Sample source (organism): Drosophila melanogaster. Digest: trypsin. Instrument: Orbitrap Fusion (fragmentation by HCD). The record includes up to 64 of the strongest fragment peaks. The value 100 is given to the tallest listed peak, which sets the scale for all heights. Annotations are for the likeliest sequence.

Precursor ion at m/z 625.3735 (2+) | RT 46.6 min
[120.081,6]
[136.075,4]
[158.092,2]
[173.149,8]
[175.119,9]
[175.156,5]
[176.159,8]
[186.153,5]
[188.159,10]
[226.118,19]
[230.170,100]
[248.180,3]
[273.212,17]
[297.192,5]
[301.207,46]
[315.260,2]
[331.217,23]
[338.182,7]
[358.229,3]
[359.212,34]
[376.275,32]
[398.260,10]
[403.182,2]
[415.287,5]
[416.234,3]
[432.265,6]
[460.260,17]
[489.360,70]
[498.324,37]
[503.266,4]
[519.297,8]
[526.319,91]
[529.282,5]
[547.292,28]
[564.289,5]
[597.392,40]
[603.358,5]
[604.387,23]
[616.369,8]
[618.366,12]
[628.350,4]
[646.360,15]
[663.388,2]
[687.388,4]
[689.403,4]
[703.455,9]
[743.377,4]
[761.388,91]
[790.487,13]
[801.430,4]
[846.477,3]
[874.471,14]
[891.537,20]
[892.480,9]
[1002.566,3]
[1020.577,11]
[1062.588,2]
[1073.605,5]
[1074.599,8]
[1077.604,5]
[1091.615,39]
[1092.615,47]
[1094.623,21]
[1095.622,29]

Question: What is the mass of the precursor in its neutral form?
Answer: The value is 1248.732 Da, the product of (m/z − 1.00728) and 2.

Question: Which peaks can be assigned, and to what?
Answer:
mz,ion
376.275,y(1) +K(tmt)
489.360,y(2) +L
604.387,y(3) +D
703.455,y(4) +V
790.487,y(5) +S
891.537,y(6) +T
359.212,b(1) +(tmt)-E
460.260,b(2) +T
547.292,b(3) +S
646.360,b(4) +V
761.388,b(5) +D
874.471,b(6) +L
529.282,b(3)-H2O
628.350,b(4)-H2O
743.377,b(5)-H2O
331.217,a(1)
432.265,a(2)
519.297,a(3)
618.366,a(4)
846.477,a(6)
616.369,precursor-H2O 2+
403.182,TSVD internal
230.170,tag ion

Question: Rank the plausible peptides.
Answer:
- (tmt)-ETSVDLK(tmt) (fairly confident)

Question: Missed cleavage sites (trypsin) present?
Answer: No.

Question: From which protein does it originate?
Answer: T-complex protein 1 subunit delta (CCT4, Q9VK69), residues 193 to 199; number of other genes with the same peptide: 2.

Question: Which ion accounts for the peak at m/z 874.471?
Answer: m/z 874.471 represents b(6), namely the first 6 residues (ETSVDL), charge 1+.

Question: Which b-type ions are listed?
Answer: b1, b2, b3, b4, b5 and b6.